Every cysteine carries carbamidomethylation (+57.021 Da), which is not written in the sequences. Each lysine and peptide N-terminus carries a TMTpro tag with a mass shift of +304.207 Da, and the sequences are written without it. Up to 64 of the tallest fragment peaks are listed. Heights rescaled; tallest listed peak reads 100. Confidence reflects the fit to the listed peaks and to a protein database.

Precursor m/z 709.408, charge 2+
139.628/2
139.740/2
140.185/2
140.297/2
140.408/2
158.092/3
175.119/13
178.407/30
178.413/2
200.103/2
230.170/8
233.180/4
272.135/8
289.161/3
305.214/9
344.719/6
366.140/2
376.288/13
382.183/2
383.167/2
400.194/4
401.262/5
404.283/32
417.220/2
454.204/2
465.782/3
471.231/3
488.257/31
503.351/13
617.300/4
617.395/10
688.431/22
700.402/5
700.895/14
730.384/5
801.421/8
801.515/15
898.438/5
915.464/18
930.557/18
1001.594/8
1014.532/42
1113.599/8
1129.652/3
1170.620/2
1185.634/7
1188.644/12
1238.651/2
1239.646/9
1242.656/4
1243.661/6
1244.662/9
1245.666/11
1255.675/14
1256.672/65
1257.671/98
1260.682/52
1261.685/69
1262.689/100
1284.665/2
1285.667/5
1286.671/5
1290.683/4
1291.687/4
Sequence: VVNALEAQNR
Match confidence: 99%
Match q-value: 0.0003; Protein match: Mitofusin-1 (MFN1, Q8IWA4); Residues: 270-279; Stretches of unproven order: none
Explained peaks: {"158.092": "y1-NH3", "175.119": "y1", "272.135": "y2-NH3", "289.161": "y2", "305.214": "tag ion", "376.288": "a1", "400.194": "y3-NH3", "404.283": "b1", "417.220": "y3", "471.231": "y4-NH3", "488.257": "y4", "503.351": "b2", "617.300": "y5", "617.395": "b3", "688.431": "b4", "700.402": "parent-H2O^2+", "700.895": "parent-NH3^2+", "730.384": "y6", "801.421": "y7", "801.515": "b5", "898.438": "y8-NH3", "915.464": "y8", "930.557": "b6", "1001.594": "b7", "1014.532": "y9", "1129.652": "b8"}

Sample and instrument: Organism(s): Homo sapiens. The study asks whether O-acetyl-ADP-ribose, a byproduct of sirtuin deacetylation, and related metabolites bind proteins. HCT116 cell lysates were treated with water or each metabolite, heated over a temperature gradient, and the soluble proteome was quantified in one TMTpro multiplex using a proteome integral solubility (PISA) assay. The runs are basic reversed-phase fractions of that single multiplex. The sample: strain: HCT116; material: cell lysate; extract: soluble fraction after 48-58 °C heat gradient; multiplexed treatments: water control, O-acetyl-ADP-ribose, ADP-ribose, nicotinamide, NAD, AMP (1 mM each). The protease here was trypsin. Instrument: Orbitrap Fusion Lumos (fragmentation by HCD).